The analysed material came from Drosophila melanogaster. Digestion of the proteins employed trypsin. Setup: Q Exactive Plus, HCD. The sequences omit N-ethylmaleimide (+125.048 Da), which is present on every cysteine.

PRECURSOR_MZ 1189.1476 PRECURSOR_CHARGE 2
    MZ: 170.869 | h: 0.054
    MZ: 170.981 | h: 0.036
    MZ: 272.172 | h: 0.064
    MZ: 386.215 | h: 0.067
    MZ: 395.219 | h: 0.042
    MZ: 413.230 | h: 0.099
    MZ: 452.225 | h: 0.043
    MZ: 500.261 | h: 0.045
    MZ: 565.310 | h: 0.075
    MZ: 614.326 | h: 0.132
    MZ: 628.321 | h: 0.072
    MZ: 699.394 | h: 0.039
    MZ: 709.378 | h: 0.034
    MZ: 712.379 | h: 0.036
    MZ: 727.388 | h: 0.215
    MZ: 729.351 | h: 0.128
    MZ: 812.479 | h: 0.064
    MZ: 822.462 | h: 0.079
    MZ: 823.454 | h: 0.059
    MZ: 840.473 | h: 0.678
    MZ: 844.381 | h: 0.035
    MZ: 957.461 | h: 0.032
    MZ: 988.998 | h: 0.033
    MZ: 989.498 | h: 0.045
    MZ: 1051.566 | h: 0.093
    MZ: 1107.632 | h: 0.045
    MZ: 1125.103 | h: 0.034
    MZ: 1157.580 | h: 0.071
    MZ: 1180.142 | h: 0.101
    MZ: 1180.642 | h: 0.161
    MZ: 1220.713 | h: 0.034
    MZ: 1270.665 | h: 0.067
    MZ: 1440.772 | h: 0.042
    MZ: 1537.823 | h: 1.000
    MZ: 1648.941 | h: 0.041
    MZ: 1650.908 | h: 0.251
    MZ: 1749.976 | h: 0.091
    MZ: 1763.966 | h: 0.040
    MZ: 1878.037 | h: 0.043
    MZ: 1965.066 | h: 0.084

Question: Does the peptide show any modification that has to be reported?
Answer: None.

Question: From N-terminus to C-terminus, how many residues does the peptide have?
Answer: The peptide has 21 residues.

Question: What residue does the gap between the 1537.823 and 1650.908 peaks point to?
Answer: The spacing comes out at 113.085. That corresponds to leucine or isoleucine (L/I), residue mass 113.084.

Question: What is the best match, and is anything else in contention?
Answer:
  KFHSQVIPGLLSLLDDVENPR (confidence 99%)

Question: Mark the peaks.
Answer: y2 = 272.172, y3 = 386.215, y5 = 614.326, y6 = 729.351, y7 = 844.381, y8 = 957.461, y10 = 1157.580, y11 = 1270.665, y13 = 1440.772, y14 = 1537.823, y15 = 1650.908, y16 = 1749.976, y17 = 1878.037, y18 = 1965.066, y19++ = 1051.566, y20++ = 1125.103, b3 = 413.230, b4 = 500.261, b5 = 628.321, b6 = 727.388, b7 = 840.473, b10 = 1107.632, b11 = 1220.713, b15 = 1648.941, b16 = 1763.966, y13-NH3++ = 712.379, b3-H2O = 395.219, b6-H2O = 709.378, b7-H2O = 822.462, b7-NH3 = 823.454, a6 = 699.394, a7 = 812.479, p-H2O++ = 1180.142, p-NH3++ = 1180.642, internal HSQV = 452.225

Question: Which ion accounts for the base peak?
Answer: The peak at m/z 1537.823 is the ion y14, which here means the last 14 residues (PGLLSLLDDVENPR), charge 1+.